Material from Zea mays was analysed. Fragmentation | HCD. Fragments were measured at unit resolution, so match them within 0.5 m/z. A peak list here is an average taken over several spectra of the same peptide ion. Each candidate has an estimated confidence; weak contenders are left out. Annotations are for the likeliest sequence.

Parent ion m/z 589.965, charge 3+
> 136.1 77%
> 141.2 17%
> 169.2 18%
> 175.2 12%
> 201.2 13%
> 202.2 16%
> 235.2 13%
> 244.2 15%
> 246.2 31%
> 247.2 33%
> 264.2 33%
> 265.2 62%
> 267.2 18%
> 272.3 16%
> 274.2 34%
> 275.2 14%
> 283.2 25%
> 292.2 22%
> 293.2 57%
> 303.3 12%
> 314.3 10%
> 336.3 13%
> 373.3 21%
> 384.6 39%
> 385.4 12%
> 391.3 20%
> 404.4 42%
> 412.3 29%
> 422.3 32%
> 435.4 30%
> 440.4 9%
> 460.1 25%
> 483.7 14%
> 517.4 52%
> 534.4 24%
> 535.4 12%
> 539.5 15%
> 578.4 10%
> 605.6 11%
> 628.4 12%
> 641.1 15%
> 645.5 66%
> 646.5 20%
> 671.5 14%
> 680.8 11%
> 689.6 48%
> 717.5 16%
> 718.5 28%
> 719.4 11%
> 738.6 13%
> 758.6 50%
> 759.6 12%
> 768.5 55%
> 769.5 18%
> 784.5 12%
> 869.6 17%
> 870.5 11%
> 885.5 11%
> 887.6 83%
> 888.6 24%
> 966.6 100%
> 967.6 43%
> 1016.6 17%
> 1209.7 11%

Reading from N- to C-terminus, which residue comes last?
The residue is arginine (R).

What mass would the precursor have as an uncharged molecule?
1766.873 Da. Working: subtract the proton mass 1.00728 from the m/z, then multiply by 3.

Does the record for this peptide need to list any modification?
No, there is none to report.

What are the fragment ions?
y1 +R at 175.2 | y2 +P at 272.3 | y4 +VY at 534.4 | y5 +H at 671.5 | y5(2+) at 336.3 | y6 +P at 768.5 | y7 +T at 869.6 | y8 +P at 966.6 | y10 +NE at 1209.7 | y10(2+) at 605.6 | y10(3+) at 404.4 | y11(2+) +A at 641.1 | y12(2+) +P at 689.6 | b2 +QY at 292.2 | b3 +V at 391.3 | y9-H2O(2+) at 539.5 | b2-H2O at 274.2 | b3-H2O at 373.3 | b7-H2O at 784.5 | a2 at 264.2 | y3 or y7(2+) at 435.4 | immonium Y at 136.1 | y6 M+1 at 769.5 | y7 M+1 at 870.5 | y8 M+1 at 967.6

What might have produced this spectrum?
QYVPANEPTPHVYPR (confident)

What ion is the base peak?
m/z 966.6 represents y8, namely the last 8 residues (PTPHVYPR), charge 1+.

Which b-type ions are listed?
b2 and b3.